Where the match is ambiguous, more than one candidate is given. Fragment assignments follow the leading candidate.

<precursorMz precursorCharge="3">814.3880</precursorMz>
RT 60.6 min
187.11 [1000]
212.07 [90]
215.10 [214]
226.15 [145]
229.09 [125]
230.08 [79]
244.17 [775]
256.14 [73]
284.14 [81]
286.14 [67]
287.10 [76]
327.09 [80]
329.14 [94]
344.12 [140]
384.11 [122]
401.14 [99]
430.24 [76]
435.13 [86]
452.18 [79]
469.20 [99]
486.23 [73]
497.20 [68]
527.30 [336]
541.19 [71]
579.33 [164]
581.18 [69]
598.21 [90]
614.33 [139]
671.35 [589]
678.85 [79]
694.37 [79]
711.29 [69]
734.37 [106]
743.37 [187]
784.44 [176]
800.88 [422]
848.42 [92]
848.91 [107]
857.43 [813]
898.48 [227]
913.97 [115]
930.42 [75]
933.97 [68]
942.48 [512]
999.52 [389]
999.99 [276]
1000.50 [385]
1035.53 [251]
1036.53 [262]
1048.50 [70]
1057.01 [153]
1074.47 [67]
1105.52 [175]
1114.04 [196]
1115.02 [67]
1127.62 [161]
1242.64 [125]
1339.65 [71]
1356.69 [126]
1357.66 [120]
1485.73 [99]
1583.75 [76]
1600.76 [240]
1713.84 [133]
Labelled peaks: 244.17 (y2) | 430.24 (y3) | 527.30 (y4) | 614.33 (y5) | 671.35 (y6) | 784.44 (y7) | 898.48 (y8) | 999.52 (y9) | 1127.62 (y10) | 1242.64 (y11) | 1356.69 (y12) | 678.85 (y12 2+) | 1485.73 (y13) | 743.37 (y13 2+) | 1600.76 (y14) | 800.88 (y14 2+) | 1713.84 (y15) | 857.43 (y15 2+) | 913.97 (y16 2+) | 942.48 (y17 2+) | 999.99 (y18 2+) | 1057.01 (y19 2+) | 1114.04 (y20 2+) | 215.10 (b2) | 329.14 (b3) | 226.15 (y2-H2O) | 734.37 (y13-H2O 2+) | 848.42 (y15-H2O 2+) | 848.91 (y15-NH3 2+) | 933.97 (y17-NH3 2+) | 1048.50 (y19-NH3 2+) | 1105.52 (y20-NH3 2+) | 541.19 (b5-NH3) | 598.21 (b6-NH3) | 711.29 (b7-NH3) | 187.11 (a2) | 229.09 (NN internal) | 230.08 (ND internal) | 256.14 (PW-CO internal) | 284.14 (PW internal) | 286.14 (DGI internal) | 287.10 (NDG internal) | 344.12 (NND internal) | 401.14 (NNDG internal) | 1000.50 (y18 2+ iso1)
Possible sequences:
#1 DVNNDGIIDENDKTNIGSPWPK	0.99
Mods: none
Elemental formula: C104H161N29O39
Monoisotopic mass: 2440.1506 Da
Precursor mass error: -3.5 ppm
Source protein: TonB-dependent receptor, plug (PBR_0363, D8DY14)
Residues the ladder does not order: D1-V2, P21-K22

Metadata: The sample was obtained from Segatella baroniae B14. Conditions of this sample: strain: B14; material: cells; medium: M2-B. The proteins underwent trypsin digestion. Run on Q Exactive HF, fragmented with HCD.